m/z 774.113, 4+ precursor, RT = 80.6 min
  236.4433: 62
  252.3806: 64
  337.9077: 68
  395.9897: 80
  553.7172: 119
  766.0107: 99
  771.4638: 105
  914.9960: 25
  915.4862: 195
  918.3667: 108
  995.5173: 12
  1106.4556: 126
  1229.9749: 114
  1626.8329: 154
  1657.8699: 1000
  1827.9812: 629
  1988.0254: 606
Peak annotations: 1657.8699 y14+, 1827.9812 y16+, 1988.0254 y17+, 553.7172 b9++
Possible sequences:
- MHVHDENNEC(+57.02)GIGDVVEIREC(+57.02)RPLSK: 0.60
- another sequence or form: 0.40
Precursor neutral mass: 3092.423 Da

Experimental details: Organism(s): Salmonella enterica subsp. enterica serovar Typhimurium str. 14028S. Experimental condition: strain: 14028s (NCTC 12023); genotype: wild type; material: whole cell lysate; treatment: growth temperature 20 °C; medium: LB medium. The peptides result from digestion with trypsin. The spectra were recorded on Q Exactive.